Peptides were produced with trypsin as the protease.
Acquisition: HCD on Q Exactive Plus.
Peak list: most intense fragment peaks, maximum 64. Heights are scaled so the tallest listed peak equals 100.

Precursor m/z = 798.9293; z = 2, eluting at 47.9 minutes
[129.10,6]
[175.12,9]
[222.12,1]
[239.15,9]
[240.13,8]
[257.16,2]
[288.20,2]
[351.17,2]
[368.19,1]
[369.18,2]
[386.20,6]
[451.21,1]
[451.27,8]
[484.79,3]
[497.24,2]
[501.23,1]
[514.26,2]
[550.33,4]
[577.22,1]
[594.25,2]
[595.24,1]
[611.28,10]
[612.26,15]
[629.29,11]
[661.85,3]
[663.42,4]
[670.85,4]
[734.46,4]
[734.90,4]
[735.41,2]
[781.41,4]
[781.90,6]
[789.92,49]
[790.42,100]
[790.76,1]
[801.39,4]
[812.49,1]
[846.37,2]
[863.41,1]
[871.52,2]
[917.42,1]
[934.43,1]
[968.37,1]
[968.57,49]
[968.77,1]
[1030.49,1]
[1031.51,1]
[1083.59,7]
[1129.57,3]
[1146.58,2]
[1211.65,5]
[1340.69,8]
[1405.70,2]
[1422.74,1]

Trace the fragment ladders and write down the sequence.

The precursor m/z of 798.9293 at charge 2+ translates to a neutral mass of 1595.844 Da.

y fragments, read from the C-terminus, starting with one water and one proton (19.018):
y1 175.12: +156.10 = R
y2 288.20: +113.08 = L/I
y3 451.27: +163.07 = Y
y4 550.33: +99.06 = V
y5 663.42: +113.09 = L/I
y6 734.46: +71.04 = A
y7 871.52: +137.06 = H
y8 968.57: +97.05 = P
y9 1083.59: +115.02 = D
y10 1211.65: +128.06 = Q
y11 1340.69: +129.04 = E
From the end of the y ladder to the whole peptide (MH+): 256.16 = a gap that fits K + Q (order open)

b series, read from the N-terminus, starting from a proton (1.007):
b2 257.16: +256.15 = a gap that fits K + Q (order open)
b3 386.20: +129.04 = E
b4 514.26: +128.06 = Q
b5 629.29: +115.03 = D
b7 863.41: +234.12 = a gap that fits A + Y, or F + S, or H + P (order open)
b8 934.43: +71.02 = A
b ion 1422.74: +488.31 = a gap, not read here
Gap from the last b ion to MH+ - H2O: 156.10 = R

Together the steps give [gap 256.15]EQDPHALVYLR, with each open stretch written as its mass. L = Leu or Ile.

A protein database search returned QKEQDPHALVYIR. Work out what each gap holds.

256.15 = QK (calculated 256.154)
The whole peptide comes to 1595.842 Da, against 1595.844 measured.

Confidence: confident, 99%
Annotated peaks: 175.12 = y1, 239.15 = b2-H2O, 240.13 = b2-NH3, 257.16 = b2, 288.20 = y2, 368.19 = b3-H2O, 369.18 = b3-NH3, 386.20 = b3, 451.27 = y3, 484.79 = y8++, 497.24 = b4-NH3, 501.23 = int(KEQD), 514.26 = b4, 550.33 = y4, 611.28 = b5-H2O, 612.26 = b5-NH3, 629.29 = b5, 661.85 = y11-H2O++, 663.42 = y5, 670.85 = y11++, 734.46 = y6, 734.90 = y12++, 789.92 = p-H2O++, 790.42 = p-NH3++, 846.37 = b7-NH3, 863.41 = b7, 871.52 = y7, 934.43 = b8, 968.57 = y8, 1030.49 = b9-NH3, 1083.59 = y9, 1129.57 = b10-NH3, 1211.65 = y10, 1340.69 = y11, 1405.70 = b12-NH3, 1422.74 = b12